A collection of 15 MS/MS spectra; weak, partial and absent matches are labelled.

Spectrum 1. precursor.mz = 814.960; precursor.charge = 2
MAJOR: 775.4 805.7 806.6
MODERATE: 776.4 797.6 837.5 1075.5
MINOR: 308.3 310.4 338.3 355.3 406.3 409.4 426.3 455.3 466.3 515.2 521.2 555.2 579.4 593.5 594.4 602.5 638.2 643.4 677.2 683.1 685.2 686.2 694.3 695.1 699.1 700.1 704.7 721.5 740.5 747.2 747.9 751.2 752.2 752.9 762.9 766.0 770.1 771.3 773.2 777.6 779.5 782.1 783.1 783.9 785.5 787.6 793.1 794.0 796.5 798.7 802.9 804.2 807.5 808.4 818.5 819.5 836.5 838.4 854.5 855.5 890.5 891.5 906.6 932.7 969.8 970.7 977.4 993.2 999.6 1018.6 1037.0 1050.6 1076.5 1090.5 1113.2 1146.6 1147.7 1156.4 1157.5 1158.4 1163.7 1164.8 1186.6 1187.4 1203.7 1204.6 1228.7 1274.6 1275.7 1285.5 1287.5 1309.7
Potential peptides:
  QLIAQGKDPVIYQR | confident, 99%
Identified fragments: 338.3 b3-NH3 | 466.3 y3 | 579.4 y4 | 602.5 y10^2 | 694.3 y12^2 | 775.4 y6 | 776.4 y6 isotope | 805.7 precursor-H2O^2 | 836.5 b8-H2O | 837.5 b8-NH3 | 838.4 b8-NH3 isotope | 854.5 b8 | 855.5 b8 isotope | 890.5 y7 | 891.5 y7 isotope | 1018.6 y8 | 1075.5 y9 | 1076.5 y9 isotope | 1203.7 y10 | 1204.6 y10 isotope | 1274.6 y11 | 1275.7 y11 isotope

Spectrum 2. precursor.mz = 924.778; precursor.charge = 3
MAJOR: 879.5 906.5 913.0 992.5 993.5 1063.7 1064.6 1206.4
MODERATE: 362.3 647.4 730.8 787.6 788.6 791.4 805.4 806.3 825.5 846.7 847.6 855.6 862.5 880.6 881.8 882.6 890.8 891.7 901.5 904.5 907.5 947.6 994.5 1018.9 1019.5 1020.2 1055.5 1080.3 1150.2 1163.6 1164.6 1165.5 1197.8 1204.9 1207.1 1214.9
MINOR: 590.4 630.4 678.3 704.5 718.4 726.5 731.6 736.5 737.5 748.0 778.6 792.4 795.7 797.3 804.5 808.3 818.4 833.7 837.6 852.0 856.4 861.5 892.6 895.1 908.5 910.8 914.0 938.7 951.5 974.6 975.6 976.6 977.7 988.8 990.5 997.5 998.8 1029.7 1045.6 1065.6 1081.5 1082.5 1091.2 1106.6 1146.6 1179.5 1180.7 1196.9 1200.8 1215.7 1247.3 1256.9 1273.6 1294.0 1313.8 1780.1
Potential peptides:
  APSAPENLVLATNDDTGLSDSDNITNK | confident, 99%
Identified fragments: 362.3 y3 | 704.5 y6 | 748.0 y14^2 | 791.4 y7 | 792.4 y7 isotope | 855.6 y16^2 | 861.5 b9-H2O | 862.5 b9-NH3 | 879.5 b9 | 880.6 b9 isotope | 890.8 b18^2 or y17^2 | 906.5 y8 | 907.5 y8 isotope | 947.6 y18^2 | 974.6 b10-H2O | 992.5 b10 | 993.5 y9 | 994.5 y9 isotope | 1045.6 b11-H2O | 1063.7 b11 | 1106.6 y10 | 1163.6 y11 | 1206.4 b24^2 | 1256.9 b25^2 | 1313.8 b26^2

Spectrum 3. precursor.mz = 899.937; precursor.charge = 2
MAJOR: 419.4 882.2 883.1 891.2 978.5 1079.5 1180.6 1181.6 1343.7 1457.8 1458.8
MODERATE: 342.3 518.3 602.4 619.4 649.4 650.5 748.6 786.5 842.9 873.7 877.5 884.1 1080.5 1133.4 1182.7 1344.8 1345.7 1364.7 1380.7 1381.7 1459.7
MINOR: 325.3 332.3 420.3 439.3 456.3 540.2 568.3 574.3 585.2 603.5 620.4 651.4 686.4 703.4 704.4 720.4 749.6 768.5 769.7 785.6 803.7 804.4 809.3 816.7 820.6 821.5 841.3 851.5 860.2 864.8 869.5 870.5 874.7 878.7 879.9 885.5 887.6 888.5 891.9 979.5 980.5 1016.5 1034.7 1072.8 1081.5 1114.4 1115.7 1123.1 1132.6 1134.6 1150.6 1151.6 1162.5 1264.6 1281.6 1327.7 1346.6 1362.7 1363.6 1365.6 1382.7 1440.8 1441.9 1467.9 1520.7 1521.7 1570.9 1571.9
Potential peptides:
  NNLNYTTTEVMVSAGGK | confident, 99%
Identified fragments: 325.3 b3-NH3 | 332.3 y4 | 342.3 b3 | 419.4 y5 | 420.3 y5 isotope | 456.3 b4 | 518.3 y6 | 602.4 b5-NH3 | 603.5 b5-NH3 isotope | 619.4 b5 | 620.4 b5 isotope | 649.4 y7 | 650.5 y7 isotope | 703.4 b6-NH3 | 704.4 b6-NH3 isotope | 720.4 b6 | 748.6 y8 | 749.6 y8 isotope | 821.5 b7 | 842.9 y16^2 | 877.5 y9 | 891.2 precursor-H2O^2 | 978.5 y10 | 979.5 y10 isotope | 1079.5 y11 | 1080.5 y11 isotope | 1132.6 b10-H2O | 1150.6 b10 | 1151.6 b10 isotope | 1180.6 y12 | 1181.6 y12 isotope | 1264.6 b11-NH3 | 1281.6 b11 | 1343.7 y13 | 1344.8 y13 isotope | 1362.7 b12-H2O | 1380.7 b12 | 1381.7 b12 isotope | 1440.8 y14-NH3 | 1441.9 y14-NH3 isotope | 1457.8 y14 | 1458.8 y14 isotope | 1467.9 b13 | 1520.7 b14-H2O | 1570.9 y15 | 1571.9 y15 isotope

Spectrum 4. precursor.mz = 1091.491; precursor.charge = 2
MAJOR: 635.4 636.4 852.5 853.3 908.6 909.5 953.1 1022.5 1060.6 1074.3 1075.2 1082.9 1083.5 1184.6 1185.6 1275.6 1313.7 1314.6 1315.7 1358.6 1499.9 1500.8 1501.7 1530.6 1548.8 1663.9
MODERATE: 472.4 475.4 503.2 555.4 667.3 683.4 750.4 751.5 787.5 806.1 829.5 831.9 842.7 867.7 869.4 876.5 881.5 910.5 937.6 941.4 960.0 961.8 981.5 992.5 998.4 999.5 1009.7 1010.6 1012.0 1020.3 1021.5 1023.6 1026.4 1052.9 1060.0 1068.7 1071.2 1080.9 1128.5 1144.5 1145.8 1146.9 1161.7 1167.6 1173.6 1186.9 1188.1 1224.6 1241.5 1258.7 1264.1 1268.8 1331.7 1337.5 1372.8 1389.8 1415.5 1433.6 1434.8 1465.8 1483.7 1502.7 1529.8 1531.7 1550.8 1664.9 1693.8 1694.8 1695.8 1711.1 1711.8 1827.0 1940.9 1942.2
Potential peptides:
  QNNYYWEYLGTDYPEVK | confident, 99%
Identified fragments: 472.4 y4 | 503.2 b4-NH3 | 635.4 y5 | 636.4 y5 isotope | 683.4 b5 | 750.4 y6 | 852.5 b6-NH3 | 869.4 b6 | 908.6 y8 | 981.5 b7-NH3 | 998.4 b7 | 999.5 b7 isotope | 1021.5 y9 | 1082.9 precursor-H2O^2 | 1144.5 b8-NH3 | 1161.7 b8 | 1184.6 y10 | 1313.7 y11 | 1314.6 y11 isotope | 1331.7 b10 | 1499.9 y12 | 1529.8 b12-H2O | 1693.8 b13-NH3

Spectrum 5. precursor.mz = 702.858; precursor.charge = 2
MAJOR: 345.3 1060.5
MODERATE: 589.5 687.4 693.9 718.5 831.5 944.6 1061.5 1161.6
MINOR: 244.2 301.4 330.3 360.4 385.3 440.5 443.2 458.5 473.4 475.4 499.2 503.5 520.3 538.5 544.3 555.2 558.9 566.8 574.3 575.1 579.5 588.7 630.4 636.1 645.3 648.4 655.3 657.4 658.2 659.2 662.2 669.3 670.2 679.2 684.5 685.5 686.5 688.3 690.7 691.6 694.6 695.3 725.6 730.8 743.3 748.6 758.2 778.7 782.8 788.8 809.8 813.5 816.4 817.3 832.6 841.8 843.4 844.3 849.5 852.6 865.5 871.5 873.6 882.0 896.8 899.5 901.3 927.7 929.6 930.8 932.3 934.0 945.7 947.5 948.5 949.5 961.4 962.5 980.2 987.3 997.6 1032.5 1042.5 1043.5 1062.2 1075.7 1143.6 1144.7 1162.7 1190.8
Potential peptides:
  VDDMLIEMITPK | confident, 99%
Identified fragments: 244.2 y2 | 330.3 b3 | 345.3 y3 | 443.2 b4-H2O | 458.5 y4 | 574.3 b5 | 575.1 b5 isotope | 589.5 y5 | 669.3 b6-H2O | 687.4 b6 | 688.3 b6 isotope | 693.9 precursor-H2O^2 | 718.5 y6 | 813.5 y7-H2O | 816.4 b7 | 817.3 b7 isotope | 831.5 y7 | 832.6 y7 isotope | 944.6 y8 | 945.7 y8 isotope | 947.5 b8 | 948.5 b8 isotope | 1042.5 b9-H2O | 1043.5 b9-H2O isotope | 1060.5 b9 | 1061.5 b9 isotope | 1075.7 y9 | 1143.6 b10-H2O | 1144.7 b10-H2O isotope | 1161.6 b10 | 1162.7 b10 isotope

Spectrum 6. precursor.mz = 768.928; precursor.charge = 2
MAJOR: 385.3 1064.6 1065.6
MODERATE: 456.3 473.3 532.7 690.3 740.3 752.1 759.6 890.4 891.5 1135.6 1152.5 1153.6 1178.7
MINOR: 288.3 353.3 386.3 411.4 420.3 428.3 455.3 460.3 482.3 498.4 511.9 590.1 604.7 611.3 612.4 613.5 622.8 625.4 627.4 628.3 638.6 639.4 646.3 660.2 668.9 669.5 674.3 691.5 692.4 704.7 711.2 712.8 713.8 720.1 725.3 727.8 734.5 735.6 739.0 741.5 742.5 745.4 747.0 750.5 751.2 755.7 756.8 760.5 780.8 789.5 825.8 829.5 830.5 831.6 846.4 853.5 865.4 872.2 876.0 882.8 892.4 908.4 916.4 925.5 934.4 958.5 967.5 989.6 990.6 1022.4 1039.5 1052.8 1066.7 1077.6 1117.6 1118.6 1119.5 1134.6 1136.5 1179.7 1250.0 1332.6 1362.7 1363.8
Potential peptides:
  LSSANPNLQNIPIR | confident, 99%
Identified fragments: 385.3 y3 | 386.3 y3 isotope | 455.3 b5-H2O | 456.3 b5-NH3 | 473.3 b5 | 498.4 y4 | 532.7 y9^2 | 612.4 y5 | 740.3 y6 | 853.5 y7 | 908.4 b9-NH3 | 925.5 b9 | 967.5 y8 | 1022.4 b10-NH3 | 1039.5 b10 | 1064.6 y9 | 1065.6 y9 isotope | 1134.6 b11-H2O | 1135.6 b11-NH3 | 1136.5 b11-NH3 isotope | 1152.5 b11 | 1153.6 b11 isotope | 1178.7 y10 | 1179.7 y10 isotope | 1362.7 b13 | 1363.8 b13 isotope

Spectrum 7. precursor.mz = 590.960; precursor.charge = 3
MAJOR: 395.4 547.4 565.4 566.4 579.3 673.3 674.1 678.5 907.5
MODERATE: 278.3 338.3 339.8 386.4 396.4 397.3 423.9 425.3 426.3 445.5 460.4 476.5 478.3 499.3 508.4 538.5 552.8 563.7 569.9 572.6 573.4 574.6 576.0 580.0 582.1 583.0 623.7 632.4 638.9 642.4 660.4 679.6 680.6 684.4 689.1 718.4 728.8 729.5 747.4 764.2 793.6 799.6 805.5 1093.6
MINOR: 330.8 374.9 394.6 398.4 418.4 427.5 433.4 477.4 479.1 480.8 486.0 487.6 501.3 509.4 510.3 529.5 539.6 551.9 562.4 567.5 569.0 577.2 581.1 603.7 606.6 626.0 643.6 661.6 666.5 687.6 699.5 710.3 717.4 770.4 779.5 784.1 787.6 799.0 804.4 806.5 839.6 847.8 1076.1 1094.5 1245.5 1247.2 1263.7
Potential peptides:
  EGGAYTVSVNDLGLGYR | confident, 99%
Identified fragments: 338.3 y2 | 339.8 y6^2 or b7^2 | 395.4 y3 | 396.4 y3 isotope | 478.3 b5 | 480.8 b10-H2O^2 | 508.4 y4 | 509.4 y4 isotope | 538.5 b11-H2O^2 or y10-H2O^2 | 547.4 b11^2 or y10^2 | 565.4 y5 | 566.4 y5 isotope | 579.3 b6 | 632.4 b13^2 | 660.4 b7-H2O or y6-H2O | 678.5 y6 | 689.1 b14^2 | 717.4 b15^2 | 747.4 b8-H2O | 784.1 y15-H2O^2 | 793.6 y7 | 799.0 b16^2 | 907.5 y8 | 1093.6 b11 or y10 | 1263.7 b13

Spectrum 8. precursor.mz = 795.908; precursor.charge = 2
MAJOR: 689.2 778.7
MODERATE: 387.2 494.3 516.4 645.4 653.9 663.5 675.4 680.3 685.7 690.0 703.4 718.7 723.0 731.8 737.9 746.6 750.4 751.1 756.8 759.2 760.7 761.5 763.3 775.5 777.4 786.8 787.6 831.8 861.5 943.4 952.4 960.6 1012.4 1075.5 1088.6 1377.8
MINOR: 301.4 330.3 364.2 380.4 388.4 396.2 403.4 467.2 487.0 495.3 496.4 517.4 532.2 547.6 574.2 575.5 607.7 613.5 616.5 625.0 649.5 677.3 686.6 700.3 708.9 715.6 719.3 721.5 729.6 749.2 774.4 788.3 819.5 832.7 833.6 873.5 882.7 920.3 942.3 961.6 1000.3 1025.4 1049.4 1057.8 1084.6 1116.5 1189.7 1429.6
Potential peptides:
  VDSSNKELSDNVRK | confident, 99%
Identified fragments: 516.4 y4 | 517.4 y4 isotope | 689.2 y12^2 | 718.7 y6 | 723.0 b13^2 | 746.6 y13^2 | 831.8 y7 | 832.7 y7 isotope | 873.5 b8 | 960.6 y8 or b9 | 1075.5 b10 | 1088.6 y9 | 1189.7 b11

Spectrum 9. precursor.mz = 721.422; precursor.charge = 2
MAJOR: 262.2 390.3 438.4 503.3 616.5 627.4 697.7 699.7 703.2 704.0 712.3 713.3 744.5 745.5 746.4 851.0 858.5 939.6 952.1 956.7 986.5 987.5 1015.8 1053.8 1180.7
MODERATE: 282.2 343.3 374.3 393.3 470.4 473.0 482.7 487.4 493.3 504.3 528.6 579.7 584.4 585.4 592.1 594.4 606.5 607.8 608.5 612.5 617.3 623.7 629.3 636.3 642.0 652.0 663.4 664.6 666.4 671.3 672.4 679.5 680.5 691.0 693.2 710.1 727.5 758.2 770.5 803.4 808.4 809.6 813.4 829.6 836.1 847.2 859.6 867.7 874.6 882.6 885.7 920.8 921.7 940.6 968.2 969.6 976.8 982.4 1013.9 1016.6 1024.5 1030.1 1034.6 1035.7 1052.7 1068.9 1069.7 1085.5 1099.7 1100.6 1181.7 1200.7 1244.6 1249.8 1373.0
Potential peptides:
  GIATLQIEILQSR | confident, 99%
Identified fragments: 262.2 y2 | 343.3 b4 | 390.3 y3 | 438.4 b5-H2O | 503.3 y4 | 504.3 y4 isotope | 584.4 b6 | 616.5 y5 | 679.5 b7-H2O | 712.3 precursor-H2O^2 | 727.5 y6-H2O | 745.5 y6 | 746.4 y6 isotope | 858.5 y7 | 859.6 y7 isotope | 921.7 b9-H2O | 939.6 b9 | 940.6 b9 isotope | 969.6 y8-NH3 | 986.5 y8 | 987.5 y8 isotope | 1034.6 b10-H2O | 1052.7 b10 | 1099.7 y9 | 1100.6 y9 isotope | 1180.7 b11 | 1181.7 b11 isotope | 1200.7 y10 | 1249.8 b12-H2O

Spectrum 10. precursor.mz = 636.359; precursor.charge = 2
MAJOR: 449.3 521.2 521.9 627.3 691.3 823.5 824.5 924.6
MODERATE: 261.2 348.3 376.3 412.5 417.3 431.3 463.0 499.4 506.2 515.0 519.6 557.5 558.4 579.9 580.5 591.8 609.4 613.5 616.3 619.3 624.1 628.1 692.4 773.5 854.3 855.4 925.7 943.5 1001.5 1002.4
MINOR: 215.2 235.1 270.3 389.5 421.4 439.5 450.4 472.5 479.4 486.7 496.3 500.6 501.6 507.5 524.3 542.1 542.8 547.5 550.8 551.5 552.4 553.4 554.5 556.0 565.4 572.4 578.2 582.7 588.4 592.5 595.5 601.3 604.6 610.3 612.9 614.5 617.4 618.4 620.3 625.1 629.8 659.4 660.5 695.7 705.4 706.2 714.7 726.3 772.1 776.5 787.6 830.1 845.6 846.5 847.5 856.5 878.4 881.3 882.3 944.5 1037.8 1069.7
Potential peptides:
  SFITPINPINR | confident, 99%
Identified fragments: 235.1 b2 | 348.3 b3 | 412.5 y7^2 | 431.3 b4-H2O | 449.3 b4 | 450.4 b4 isotope | 463.0 y8^2 | 499.4 y4 | 519.6 y9^2 | 627.3 precursor-H2O^2 | 659.4 b6 | 773.5 b7 | 823.5 y7 | 824.5 y7 isotope | 924.6 y8 | 925.7 y8 isotope | 1037.8 y9

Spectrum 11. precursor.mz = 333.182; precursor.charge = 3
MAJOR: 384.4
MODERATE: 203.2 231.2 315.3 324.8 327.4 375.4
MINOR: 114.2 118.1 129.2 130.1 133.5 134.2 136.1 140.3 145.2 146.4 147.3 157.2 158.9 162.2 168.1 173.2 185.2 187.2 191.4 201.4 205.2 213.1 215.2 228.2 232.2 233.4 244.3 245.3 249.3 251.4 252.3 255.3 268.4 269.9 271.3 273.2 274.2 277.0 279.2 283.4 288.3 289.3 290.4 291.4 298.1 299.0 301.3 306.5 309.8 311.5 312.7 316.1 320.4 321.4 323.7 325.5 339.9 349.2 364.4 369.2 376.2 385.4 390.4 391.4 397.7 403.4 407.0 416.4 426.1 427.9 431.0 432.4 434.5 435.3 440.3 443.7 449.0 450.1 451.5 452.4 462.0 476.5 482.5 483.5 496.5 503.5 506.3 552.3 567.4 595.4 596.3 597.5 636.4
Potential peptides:
  TEATLTHPK | probable, 95%
Identified fragments: 147.3 y1 | 203.2 a2 | 231.2 b2 | 244.3 y2 | 327.4 precursor-H2O^3 | 375.4 y7-H2O^2 or a4 | 384.4 y7^2 | 482.5 y4 | 483.5 y4 isotope | 595.4 y5

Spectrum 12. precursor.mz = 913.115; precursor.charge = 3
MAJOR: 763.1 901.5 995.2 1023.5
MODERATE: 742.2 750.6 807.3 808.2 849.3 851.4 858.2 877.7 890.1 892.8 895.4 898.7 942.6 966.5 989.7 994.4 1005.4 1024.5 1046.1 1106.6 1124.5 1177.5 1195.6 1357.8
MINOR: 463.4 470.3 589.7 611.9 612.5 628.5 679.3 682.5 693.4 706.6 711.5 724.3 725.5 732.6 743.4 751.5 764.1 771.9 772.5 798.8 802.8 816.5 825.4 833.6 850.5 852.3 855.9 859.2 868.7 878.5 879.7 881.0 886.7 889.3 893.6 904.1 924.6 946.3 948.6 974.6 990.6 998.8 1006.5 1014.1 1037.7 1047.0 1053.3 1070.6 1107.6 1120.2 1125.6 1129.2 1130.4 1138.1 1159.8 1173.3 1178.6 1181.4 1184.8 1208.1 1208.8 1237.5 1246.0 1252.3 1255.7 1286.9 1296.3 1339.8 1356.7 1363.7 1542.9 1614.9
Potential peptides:
  LGSTGNVLSIQNATWATGDTGTESAGTK | confident, 99%
Identified fragments: 463.4 y5 | 679.3 b14^2 | 693.4 y7 | 725.5 b8-NH3 | 742.2 y15^2 | 750.6 y8 | 751.5 y8 isotope | 763.1 b15-H2O^2 | 807.3 b16^2 | 849.3 b17-H2O^2 | 851.4 y9 | 852.3 y9 isotope | 858.2 b17^2 | 877.7 b18-H2O^2 | 898.7 y18^2 | 924.6 b10-H2O | 942.6 b10 | 966.5 y10 | 989.7 y20-H2O^2 | 994.4 b20^2 | 1005.4 y11-H2O | 1023.5 y11 | 1024.5 y11 isotope | 1046.1 y21-H2O^2 | 1070.6 b11 | 1106.6 y12-H2O | 1124.5 y12 | 1125.6 y12 isotope | 1138.1 b23^2 | 1177.5 y13-H2O | 1184.8 b12 | 1195.6 y13 | 1255.7 b13 | 1296.3 b27^2 | 1339.8 b14-NH3 | 1356.7 b14 | 1363.7 y14-H2O | 1542.9 b15

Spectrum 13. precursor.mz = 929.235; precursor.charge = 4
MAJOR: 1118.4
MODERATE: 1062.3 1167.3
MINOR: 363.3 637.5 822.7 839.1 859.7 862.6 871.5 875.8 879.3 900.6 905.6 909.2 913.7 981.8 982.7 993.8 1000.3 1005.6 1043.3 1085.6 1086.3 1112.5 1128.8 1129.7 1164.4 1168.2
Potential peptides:
  NTM[+15.9949]PAGIAGADDEKASGIELIITRPLGGAQLTANFGK | probable, 90%
Identified fragments: 822.7 y16^2 | 879.3 y17^2 | 981.8 y29^3 | 1000.3 y19^2 | 1005.6 y30^3 | 1062.3 y32^3 | 1118.4 y34^3 | 1167.3 y35^3

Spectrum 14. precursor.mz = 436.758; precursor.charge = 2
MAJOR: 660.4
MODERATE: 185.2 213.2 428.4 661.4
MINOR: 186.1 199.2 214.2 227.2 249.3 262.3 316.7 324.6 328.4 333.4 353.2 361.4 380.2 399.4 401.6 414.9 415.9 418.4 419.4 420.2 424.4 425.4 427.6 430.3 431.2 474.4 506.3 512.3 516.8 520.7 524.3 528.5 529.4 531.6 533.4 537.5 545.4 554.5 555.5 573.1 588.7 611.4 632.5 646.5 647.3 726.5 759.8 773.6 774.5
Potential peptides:
  VIDAIVDK | confident, 99%
Identified fragments: 185.2 a2 | 213.2 b2 | 328.4 b3 | 361.4 y3 | 399.4 b4 | 427.6 precursor-H2O^2 | 474.4 y4 | 512.3 b5 | 545.4 y5 | 660.4 y6 | 661.4 y6 isotope | 773.6 y7 | 774.5 y7 isotope

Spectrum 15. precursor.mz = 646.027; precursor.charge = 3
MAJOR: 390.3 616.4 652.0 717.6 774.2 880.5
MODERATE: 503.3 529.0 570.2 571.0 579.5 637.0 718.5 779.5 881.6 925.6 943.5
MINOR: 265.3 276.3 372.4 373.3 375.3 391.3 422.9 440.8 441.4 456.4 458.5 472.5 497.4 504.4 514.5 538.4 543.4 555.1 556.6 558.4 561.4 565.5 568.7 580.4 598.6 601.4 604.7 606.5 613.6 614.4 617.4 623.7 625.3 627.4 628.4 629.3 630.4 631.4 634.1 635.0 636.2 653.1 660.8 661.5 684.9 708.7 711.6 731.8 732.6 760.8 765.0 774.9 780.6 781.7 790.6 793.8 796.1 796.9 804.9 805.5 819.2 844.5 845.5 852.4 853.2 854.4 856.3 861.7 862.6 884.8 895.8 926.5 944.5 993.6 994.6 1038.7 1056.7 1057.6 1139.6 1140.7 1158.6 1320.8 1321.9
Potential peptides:
  ITIQSSVDVITYLLNEK | likely, 70%
  LTIQSSVDVITYLLNEK | unlikely, 30%
Leucine and isoleucine cannot be told apart here.
Identified fragments, taking the likeliest candidate: 373.3 y3-NH3 | 390.3 y3 | 391.3 y3 isotope | 440.8 y7^2 | 456.4 b4 | 472.5 b9^2 | 497.4 y8^2 | 503.3 y4 | 504.4 y4 isotope | 529.0 b10^2 | 543.4 b5 | 579.5 b11^2 | 616.4 y5 | 617.4 y5 isotope | 652.0 b12-H2O^2 | 717.6 b13^2 | 774.2 b14^2 | 779.5 y6 | 780.6 y6 isotope | 844.5 b8 | 880.5 y7 | 881.6 y7 isotope | 925.6 b9-H2O | 943.5 b9 | 944.5 b9 isotope | 993.6 y8 | 994.6 y8 isotope | 1056.7 b10 | 1057.6 b10 isotope | 1139.6 b11-H2O | 1320.8 b12 | 1321.9 b12 isotope

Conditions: The study covers Bathymodiolus thermophilus and Bathymodiolus azoricus. Experimental condition: material: gill tissue. Peptides were produced with trypsin as the protease. Fragment tolerance: 0.5 m/z.